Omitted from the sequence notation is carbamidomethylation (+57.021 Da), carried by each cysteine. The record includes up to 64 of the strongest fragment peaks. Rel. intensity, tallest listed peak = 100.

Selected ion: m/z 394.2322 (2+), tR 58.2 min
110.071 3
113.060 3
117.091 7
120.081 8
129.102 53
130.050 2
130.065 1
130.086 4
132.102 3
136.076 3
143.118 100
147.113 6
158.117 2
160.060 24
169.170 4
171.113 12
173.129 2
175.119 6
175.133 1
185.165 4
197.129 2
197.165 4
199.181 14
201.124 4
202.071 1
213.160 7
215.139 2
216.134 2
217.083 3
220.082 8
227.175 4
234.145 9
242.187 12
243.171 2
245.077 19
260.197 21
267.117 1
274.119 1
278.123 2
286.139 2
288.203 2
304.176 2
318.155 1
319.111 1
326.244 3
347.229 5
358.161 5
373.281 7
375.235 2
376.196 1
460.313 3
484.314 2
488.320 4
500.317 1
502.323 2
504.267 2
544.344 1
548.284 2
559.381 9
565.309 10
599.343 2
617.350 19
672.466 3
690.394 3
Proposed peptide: LGDELLK
ID confidence: tentative, 50%
Next best: IGDEILK (tentative, 50%)
Leucine and isoleucine cannot be told apart here.
Observed mass: 786.450 Da
Peak labels for the leading candidate:
110.071 3 ?
113.060 3 ?
117.091 7 ?
120.081 8 ?
129.102 53 y1-H2O
130.050 2 ?
130.065 1 ?
130.086 4 y1-NH3
132.102 3 ?
136.076 3 ?
143.118 100 a2
147.113 6 y1
158.117 2 ?
160.060 24 ?
169.170 4 ?
171.113 12 b2
173.129 2 ?
175.119 6 ?
175.133 1 ?
185.165 4 ?
197.129 2 ?
197.165 4 ?
199.181 14 ?
201.124 4 ?
202.071 1 ?
213.160 7 ?
215.139 2 ?
216.134 2 ?
217.083 3 ?
220.082 8 ?
227.175 4 ?
234.145 9 ?
242.187 12 y2-H2O
243.171 2 y2-NH3
245.077 19 ?
260.197 21 y2
267.117 1 ?
274.119 1 ?
278.123 2 ?
286.139 2 b3
288.203 2 ?
304.176 2 ?
318.155 1 ?
319.111 1 ?
326.244 3 ?
347.229 5 ?
358.161 5 int(DEL)
373.281 7 y3
375.235 2 ?
376.196 1 ?
460.313 3 ?
484.314 2 y4-H2O
488.320 4 ?
500.317 1 ?
502.323 2 y4
504.267 2 ?
544.344 1 ?
548.284 2 ?
559.381 9 ?
565.309 10 ?
599.343 2 y5-H2O
617.350 19 y5
672.466 3 ?
690.394 3 ?

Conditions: Digestion of the proteins employed trypsin. Instrument: Orbitrap Exploris 480; fragmentation: HCD.